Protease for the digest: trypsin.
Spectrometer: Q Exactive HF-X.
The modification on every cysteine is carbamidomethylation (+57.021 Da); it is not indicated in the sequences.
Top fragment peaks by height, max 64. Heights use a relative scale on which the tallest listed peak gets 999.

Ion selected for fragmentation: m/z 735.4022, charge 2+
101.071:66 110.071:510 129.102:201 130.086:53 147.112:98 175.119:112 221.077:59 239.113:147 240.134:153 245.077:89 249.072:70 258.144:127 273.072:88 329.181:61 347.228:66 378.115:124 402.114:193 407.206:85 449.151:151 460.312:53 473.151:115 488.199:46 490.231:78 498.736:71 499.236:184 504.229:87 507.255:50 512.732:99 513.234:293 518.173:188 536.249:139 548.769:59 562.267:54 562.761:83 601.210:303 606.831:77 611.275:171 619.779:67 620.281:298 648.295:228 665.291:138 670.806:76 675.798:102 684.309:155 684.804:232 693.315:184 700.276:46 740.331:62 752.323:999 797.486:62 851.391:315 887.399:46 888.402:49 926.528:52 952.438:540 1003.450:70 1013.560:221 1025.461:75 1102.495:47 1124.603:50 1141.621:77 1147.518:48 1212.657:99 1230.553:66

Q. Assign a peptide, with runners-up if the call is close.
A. GSIAQSETHVLSIK, very high

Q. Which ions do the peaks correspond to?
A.
mz,ion
101.071,imm. Q
110.071,imm. H
129.102,y1-H2O
130.086,y1-NH3
147.112,y1
240.134,b3-H2O
258.144,b3
329.181,b4
347.228,y3
460.312,y4
606.831,y11++
797.486,y7
926.528,y8
1013.560,y9
1141.621,y10
1212.657,y11

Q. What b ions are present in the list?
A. b3 and b4.

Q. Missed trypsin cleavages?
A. No missed cleavages.